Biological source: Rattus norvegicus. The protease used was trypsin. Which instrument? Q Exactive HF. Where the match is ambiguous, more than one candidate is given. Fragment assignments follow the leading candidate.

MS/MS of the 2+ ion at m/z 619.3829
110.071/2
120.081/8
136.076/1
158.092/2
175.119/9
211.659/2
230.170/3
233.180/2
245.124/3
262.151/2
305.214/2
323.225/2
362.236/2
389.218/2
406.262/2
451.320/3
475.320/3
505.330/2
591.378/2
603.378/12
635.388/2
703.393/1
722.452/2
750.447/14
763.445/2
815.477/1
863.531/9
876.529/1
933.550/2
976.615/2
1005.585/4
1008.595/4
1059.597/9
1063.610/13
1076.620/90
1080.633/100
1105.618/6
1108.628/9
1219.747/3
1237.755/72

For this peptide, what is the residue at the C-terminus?
Arginine [R].

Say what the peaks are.
y1 175.119; y2 262.151; y5 635.388; y6 763.445; y7 876.529; b1 362.236; b2 475.320; b3 603.378; b4 750.447; b5 863.531; b6 976.615; y1-NH3 158.092; y2-NH3 245.124; a4 722.452; prec 1237.755; imm F 120.081; whole tag 305.214

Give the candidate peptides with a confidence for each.
(tmtpro)-GIQFLISR
Certainty: very high, 99%

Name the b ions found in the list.
b1, b2, b3, b4, b5 and b6.

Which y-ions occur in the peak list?
y1, y2, y5, y6 and y7.

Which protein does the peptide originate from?
IQ motif and SEC7 domain-containing protein 3 (Iqsec3, Q76M68), residues 671 to 678.

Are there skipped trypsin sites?
None present.